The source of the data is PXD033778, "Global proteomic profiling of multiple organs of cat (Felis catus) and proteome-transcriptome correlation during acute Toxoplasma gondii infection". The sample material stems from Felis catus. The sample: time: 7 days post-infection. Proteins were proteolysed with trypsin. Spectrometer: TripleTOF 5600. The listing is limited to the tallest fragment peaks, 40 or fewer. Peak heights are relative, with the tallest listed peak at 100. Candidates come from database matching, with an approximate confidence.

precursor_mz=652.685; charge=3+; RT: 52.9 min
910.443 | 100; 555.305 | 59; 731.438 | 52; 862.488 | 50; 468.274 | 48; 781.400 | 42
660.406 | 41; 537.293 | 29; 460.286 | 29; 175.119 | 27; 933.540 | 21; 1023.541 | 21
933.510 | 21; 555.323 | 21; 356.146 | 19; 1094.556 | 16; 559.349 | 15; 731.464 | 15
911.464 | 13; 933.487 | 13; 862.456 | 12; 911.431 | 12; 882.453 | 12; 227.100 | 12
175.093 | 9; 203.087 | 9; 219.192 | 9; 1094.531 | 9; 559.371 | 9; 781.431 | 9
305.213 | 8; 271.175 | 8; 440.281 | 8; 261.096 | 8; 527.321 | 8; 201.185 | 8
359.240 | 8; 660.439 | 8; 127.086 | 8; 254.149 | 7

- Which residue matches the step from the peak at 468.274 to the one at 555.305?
  The difference is 87.031, which corresponds to serine (S), residue mass 87.032.

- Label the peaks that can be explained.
  y1 +R = 175.119, y3 +AL = 359.240, y4 +T = 460.286, y5 +V = 559.349, y6 +T = 660.406, y7 +A = 731.438, y8 +M = 862.488, y9 +A = 933.510, b1 +[+304.2054]-Y = 468.274, b2 +S = 555.305, b4 +PE = 781.400, b5 +E = 910.443, b6 +I = 1023.541, b7 +A = 1094.556, y2-17 = 271.175, b2-18 = 537.293, a1 = 440.281, a2 = 527.321, a5 = 882.453, int. PE = 227.100, int. PEE = 356.146, whole tag = 305.213

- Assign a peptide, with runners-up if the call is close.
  {"[+304.2054]-YSPEEIAMATVTALR": "99%"}

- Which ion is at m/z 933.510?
  m/z: 933.510 | Ion: y9 | Description: the last 9 residues (AMATVTALR), charge 1+

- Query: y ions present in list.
  y1, y3, y4, y5, y6, y7, y8 and y9.

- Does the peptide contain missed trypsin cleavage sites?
  No missed sites.